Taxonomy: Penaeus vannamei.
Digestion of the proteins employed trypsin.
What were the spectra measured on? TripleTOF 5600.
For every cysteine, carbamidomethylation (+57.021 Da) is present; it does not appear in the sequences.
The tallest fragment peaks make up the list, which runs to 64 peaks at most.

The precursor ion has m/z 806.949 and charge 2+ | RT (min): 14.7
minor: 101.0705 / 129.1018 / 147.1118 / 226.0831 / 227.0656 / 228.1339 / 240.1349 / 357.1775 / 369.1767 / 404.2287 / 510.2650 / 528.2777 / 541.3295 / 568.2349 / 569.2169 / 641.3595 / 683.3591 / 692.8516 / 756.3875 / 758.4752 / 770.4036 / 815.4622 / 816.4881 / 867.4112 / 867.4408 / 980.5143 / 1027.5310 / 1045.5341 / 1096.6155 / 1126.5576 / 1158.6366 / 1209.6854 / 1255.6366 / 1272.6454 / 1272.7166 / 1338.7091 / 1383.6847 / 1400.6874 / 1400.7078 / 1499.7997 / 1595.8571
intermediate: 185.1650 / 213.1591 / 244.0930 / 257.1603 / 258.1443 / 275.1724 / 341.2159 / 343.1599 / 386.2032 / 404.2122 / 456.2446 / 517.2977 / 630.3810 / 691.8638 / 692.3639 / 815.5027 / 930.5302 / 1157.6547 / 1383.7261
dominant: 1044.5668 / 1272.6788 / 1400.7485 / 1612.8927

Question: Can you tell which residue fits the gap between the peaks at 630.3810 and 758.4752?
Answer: The step is 128.0942; lysine (K) has residue mass 128.0950 and matches it.

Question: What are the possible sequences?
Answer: LVQDLNDGKLLEQK
Confidence: firm, 99%
Lower-ranked matches: none

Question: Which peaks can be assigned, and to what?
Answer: y1 +K (147.1118); y2 +Q (275.1724); y3 +E (404.2122); y4 +L (517.2977); y5 +L (630.3810); y6 +K (758.4752); y7 +G (815.5027); y8 +D (930.5302); y9 +N (1044.5668); y10 +L (1157.6547); y11 +D (1272.6788); y12 +Q (1400.7485); y13 +V (1499.7997); b2 +LV (213.1591); b3 +Q (341.2159); b4 +D (456.2446); b6 +LN (683.3591); b10 (1096.6155); b11 +L (1209.6854); b12 +E (1338.7091); y1-H2O (129.1018); y2-H2O (257.1603); y2-NH3 (258.1443); y3-H2O (386.2032); y9-NH3 (1027.5310); y11-NH3 (1255.6366); y12-NH3 (1383.7261); y12-H2O^2 (691.8638); y12-NH3^2 (692.3639); a2 (185.1650); precursor (1612.8927); internal-VQ (228.1339); internal-QD (244.0930); internal-VQD (343.1599); internal-QDL (357.1775); Imm-Q (101.0705)

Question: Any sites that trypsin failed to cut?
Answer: missed=1; after K9.

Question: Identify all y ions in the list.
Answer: y1, y2, y3, y4, y5, y6, y7, y8, y9, y10, y11, y12 and y13.